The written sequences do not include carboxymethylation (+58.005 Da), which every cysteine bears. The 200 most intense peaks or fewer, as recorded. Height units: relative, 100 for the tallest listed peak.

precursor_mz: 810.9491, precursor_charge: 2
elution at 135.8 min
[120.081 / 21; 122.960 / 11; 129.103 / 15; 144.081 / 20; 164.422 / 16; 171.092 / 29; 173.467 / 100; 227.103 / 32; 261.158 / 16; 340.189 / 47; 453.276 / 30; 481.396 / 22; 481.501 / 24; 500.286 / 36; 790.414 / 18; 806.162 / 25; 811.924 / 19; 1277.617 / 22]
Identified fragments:
y2: 261.158
y5: 500.286
b2: 227.103
b3: 340.189
b4: 453.276
y1-18: 129.103
Imm-F: 120.081
Plausible peptides: {"[Formyl]-TPIIWFHVVPAANK": "tentative, 40%"}
Precursor neutral mass: 1619.884 Da

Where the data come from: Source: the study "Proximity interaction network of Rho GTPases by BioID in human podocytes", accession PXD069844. Material from Homo sapiens was analysed. Conditions of this sample: material: immortalized podocytes, streptavidin pulldown; treatment: BioID bait Cdc42; genotype: wild type. Proteins were digested with trypsin. Tandem mass spectra were obtained on Orbitrap Fusion.